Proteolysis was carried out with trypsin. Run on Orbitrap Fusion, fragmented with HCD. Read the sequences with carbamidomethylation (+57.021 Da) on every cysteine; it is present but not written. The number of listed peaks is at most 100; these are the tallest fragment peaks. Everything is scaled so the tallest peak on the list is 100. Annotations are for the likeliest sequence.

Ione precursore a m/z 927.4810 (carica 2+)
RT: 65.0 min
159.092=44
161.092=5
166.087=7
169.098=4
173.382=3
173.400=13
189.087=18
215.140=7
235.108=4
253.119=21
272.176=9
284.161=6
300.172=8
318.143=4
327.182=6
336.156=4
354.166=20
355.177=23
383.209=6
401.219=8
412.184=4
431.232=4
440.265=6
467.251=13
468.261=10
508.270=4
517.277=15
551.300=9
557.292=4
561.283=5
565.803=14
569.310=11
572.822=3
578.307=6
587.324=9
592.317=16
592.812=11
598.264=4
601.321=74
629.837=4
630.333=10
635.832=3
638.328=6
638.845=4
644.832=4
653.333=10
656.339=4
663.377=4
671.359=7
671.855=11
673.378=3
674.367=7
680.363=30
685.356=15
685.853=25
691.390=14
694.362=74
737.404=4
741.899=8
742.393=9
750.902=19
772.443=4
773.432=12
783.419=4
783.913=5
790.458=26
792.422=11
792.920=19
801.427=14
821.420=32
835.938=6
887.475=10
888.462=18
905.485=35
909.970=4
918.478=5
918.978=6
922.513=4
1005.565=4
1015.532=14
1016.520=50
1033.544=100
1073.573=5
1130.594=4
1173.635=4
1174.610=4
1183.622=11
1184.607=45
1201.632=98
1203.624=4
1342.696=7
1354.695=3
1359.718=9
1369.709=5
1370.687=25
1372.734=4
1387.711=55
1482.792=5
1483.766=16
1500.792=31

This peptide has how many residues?
Length: 16 residues.

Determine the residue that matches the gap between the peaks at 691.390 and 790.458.
The separation is 99.068, consistent with valine (V) at residue mass 99.068.

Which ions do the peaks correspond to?
166.087 [y1]; 253.119 [y2]; 354.166 [y3]; 467.251 [y4]; 653.333 [y5]; 821.420 [y7]; 578.307 [b5]; 691.390 [b6]; 790.458 [b7]; 905.485 [b8]; 1033.544 [b9]; 517.277 [b9++]; 1130.594 [b10]; 565.803 [b10++]; 1201.632 [b11]; 601.321 [b11++]; 1387.711 [b12]; 694.362 [b12++]; 1500.792 [b13]; 750.902 [b13++]; 801.427 [b14++]; 235.108 [y2-H2O]; 336.156 [y3-H2O]; 561.283 [b5-NH3]; 673.378 [b6-H2O]; 674.367 [b6-NH3]; 772.443 [b7-H2O]; 773.432 [b7-NH3]; 887.475 [b8-H2O]; 888.462 [b8-NH3]; 1015.532 [b9-H2O]; 1016.520 [b9-NH3]; 508.270 [b9-H2O++]; 557.292 [b10-NH3++]; 1183.622 [b11-H2O]; 1184.607 [b11-NH3]; 592.317 [b11-H2O++]; 592.812 [b11-NH3++]; 1369.709 [b12-H2O]; 1370.687 [b12-NH3]; 685.356 [b12-H2O++]; 685.853 [b12-NH3++]; 1482.792 [b13-H2O]; 1483.766 [b13-NH3]; 741.899 [b13-H2O++]; 742.393 [b13-NH3++]; 792.422 [b14-H2O++]; 792.920 [b14-NH3++]; 835.938 [b15-H2O++]; 1173.635 [a11]; 1359.718 [a12]; 918.478 [p-H2O++]; 161.092 [internal TS-CO]; 169.098 [internal PA]; 189.087 [internal TS]; 215.140 [internal IT]; 272.176 [internal WI-CO]; 300.172 [internal WI]; 355.177 [internal PAW]; 383.209 [internal WIT-H2O]; 401.219 [internal WIT]; 412.184 [internal DQPA]; 468.261 [internal PAWI]; 569.310 [internal PAWIT]; 656.339 [internal PAWITS]; 159.092 [imm W]; 918.978 [p-H2O++ iso1]

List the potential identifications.
QALQHLVDQPAWITSF
Match probability: 99%